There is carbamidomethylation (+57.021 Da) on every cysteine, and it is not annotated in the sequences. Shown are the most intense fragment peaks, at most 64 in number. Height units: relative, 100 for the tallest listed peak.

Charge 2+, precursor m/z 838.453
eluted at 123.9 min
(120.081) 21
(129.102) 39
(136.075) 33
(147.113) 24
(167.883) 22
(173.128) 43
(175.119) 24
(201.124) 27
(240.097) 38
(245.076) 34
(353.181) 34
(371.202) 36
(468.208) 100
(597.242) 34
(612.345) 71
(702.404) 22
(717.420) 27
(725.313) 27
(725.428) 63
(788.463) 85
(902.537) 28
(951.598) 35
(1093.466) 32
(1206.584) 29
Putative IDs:
#1 [Gln->pyro-Glu]-QQLDEQILLLQHSK: 0.99
Elemental formula: C74H122N20O24
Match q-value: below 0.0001
Precursor neutral mass: 1674.891 Da
Labelled peaks: [(129.102, "y1-H2O"), (147.113, "y1"), (240.097, "b2"), (245.076, "DE internal"), (353.181, "b3"), (371.202, "y3"), (468.208, "b4"), (612.345, "y5"), (725.313, "b6"), (725.428, "y6"), (951.598, "y8")]

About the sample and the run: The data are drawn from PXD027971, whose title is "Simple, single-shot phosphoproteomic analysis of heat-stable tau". Species in the dataset: Macaca mulatta and Rattus norvegicus. The protease here was trypsin. Recorded on Q Exactive.